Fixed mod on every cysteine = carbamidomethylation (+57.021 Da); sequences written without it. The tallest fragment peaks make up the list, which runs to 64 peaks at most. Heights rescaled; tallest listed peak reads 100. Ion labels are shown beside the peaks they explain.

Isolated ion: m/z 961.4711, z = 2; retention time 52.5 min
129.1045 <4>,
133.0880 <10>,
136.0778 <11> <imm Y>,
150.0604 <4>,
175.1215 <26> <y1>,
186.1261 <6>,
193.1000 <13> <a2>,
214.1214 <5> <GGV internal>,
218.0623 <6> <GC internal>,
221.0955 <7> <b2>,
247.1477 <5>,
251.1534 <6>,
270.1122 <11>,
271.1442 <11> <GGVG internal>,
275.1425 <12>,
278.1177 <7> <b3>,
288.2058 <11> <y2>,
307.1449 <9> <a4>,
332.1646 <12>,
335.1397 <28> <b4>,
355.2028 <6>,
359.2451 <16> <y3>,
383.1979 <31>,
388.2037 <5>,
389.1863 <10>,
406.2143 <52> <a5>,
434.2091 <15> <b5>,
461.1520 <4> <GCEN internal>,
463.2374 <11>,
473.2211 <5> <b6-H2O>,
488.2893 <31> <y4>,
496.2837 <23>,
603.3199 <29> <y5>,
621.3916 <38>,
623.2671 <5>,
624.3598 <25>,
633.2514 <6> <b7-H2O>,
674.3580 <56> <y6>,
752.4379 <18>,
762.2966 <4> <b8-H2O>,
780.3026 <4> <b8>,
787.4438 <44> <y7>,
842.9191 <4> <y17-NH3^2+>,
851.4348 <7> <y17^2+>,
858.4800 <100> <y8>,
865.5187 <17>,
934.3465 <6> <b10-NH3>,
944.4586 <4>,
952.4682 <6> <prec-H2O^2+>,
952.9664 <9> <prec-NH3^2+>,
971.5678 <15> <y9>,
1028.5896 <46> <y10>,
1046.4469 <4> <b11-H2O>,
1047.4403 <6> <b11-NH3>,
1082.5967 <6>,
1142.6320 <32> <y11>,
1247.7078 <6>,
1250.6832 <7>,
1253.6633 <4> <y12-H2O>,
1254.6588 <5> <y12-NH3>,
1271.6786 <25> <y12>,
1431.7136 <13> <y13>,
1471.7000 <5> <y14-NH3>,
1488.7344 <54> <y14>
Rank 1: GYGGVGCENGIALADEALR
Confidence: firm
Mods: only the fixed ones | Formula: C80H128N24O29S | Precursor mass error: +14.4 ppm | Backbone bonds with an ion: 17 of 18 | Measured neutral mass: 1920.928 Da

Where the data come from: Conditions of this sample: material: bacterial cells; medium: meat simulation medium; time: exponential growth phase. The protease used was trypsin. The fragmentation method was HCD, and the measurements were made on Q Exactive HF-X.